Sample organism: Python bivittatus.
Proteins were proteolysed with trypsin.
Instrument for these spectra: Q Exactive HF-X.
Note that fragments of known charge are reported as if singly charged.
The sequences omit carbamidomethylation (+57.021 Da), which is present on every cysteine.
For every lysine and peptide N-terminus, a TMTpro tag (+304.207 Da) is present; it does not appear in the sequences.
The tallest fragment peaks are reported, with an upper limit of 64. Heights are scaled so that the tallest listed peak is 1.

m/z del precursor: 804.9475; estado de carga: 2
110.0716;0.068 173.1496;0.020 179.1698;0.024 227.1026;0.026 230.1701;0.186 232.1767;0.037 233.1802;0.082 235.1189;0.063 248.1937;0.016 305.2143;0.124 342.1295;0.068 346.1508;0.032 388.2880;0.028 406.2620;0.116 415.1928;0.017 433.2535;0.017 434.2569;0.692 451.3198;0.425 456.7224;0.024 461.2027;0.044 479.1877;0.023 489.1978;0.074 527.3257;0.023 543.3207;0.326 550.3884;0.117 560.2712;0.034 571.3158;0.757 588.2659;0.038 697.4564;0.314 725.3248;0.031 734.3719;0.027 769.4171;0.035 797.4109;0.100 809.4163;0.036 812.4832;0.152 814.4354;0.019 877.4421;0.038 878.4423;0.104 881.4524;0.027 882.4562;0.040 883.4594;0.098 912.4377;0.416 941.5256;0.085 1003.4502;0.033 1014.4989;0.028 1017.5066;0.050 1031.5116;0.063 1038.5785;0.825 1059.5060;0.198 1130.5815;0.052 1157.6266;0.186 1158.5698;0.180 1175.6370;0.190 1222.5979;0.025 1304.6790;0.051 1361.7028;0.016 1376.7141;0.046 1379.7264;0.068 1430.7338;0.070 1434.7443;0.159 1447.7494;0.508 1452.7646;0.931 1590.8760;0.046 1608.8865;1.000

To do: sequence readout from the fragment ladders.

Neutral mass 1607.880 Da (precursor m/z 804.9475, 2+).

y ions: C-terminus first, starting mass water plus a proton (19.018):
y1 451.3198: +432.3020 = K(+304.21)
y2 550.3884: +99.0686 = V
y3 697.4564: +147.0680 = F
y4 812.4832: +115.0268 = D
y5 941.5256: +129.0424 = E
y6 1038.5785: +97.0529 = P
y7 1175.6370: +137.0585 = H
Remainder from the last y ion to MH+: 433.25 = E with the terminal +304.21

The b series is read from the N-terminus and starts from a proton (1.007):
b1 434.2569: +433.2496 = E with the terminal +304.21
b2 571.3158: +137.0589 = H
b4 797.4109: +226.0951 = tentatively E + P, order unknown
b5 912.4377: +115.0268 = D
b6 1059.5060: +147.0683 = F
b7 1158.5698: +99.0638 = V
Step from the last b ion to MH+ less water: 432.31 = K(+304.21)

Matched to EHPEDFVK, 1607.880 Da calc.

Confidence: 99%
Marked peaks: [(110.07, "immonium H"), (227.10, "int. PE"), (235.12, "int. HP"), (305.21, "intact tag"), (342.13, "int. PED"), (406.26, "a1"), (434.26, "b1"), (451.32, "y1"), (456.72, "b5++"), (479.19, "int. HPED"), (489.20, "int. PEDF"), (543.32, "a2"), (550.39, "y2"), (571.32, "b2"), (588.27, "int. PEDFV"), (697.46, "y3"), (769.42, "a4"), (797.41, "b4"), (812.48, "y4"), (912.44, "b5"), (941.53, "y5"), (1031.51, "a6"), (1038.58, "y6"), (1059.51, "b6"), (1130.58, "a7"), (1157.63, "y7-H2O"), (1158.57, "b7"), (1175.64, "y7"), (1608.89, "precursor")]